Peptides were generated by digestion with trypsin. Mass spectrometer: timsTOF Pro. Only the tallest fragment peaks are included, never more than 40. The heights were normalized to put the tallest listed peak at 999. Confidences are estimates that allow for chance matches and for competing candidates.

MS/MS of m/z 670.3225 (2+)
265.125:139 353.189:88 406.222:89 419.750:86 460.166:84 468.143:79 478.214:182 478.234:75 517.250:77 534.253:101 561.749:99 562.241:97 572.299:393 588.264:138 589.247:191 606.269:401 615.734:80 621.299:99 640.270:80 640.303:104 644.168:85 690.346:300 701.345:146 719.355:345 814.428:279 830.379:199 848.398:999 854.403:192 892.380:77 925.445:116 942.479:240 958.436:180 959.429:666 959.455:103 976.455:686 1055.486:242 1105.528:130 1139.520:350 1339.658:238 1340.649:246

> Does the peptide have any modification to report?
No, none.

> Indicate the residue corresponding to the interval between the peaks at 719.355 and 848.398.
The gap is 129.043, which matches glutamate (E), residue mass 129.043.

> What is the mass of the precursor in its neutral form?
(m/z − 1.00728) × 2 = 1338.630 Da.

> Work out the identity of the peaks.
y4	478.21
y5 +Q	606.27
y6 +I	719.36
y7 +E	848.40
y8 +Q	976.46
y9 +Y	1139.52
y5-H2O	588.26
y5-NH3	589.25
y6-H2O	701.35
y7-H2O	830.38
y8-H2O	958.44
y8-NH3	959.43
y9-NH3²⁺	561.75
b8-H2O	959.46
QDDT internal	460.17
LYQE internal	534.25

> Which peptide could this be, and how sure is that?
SLYQEIQDDTK, 99%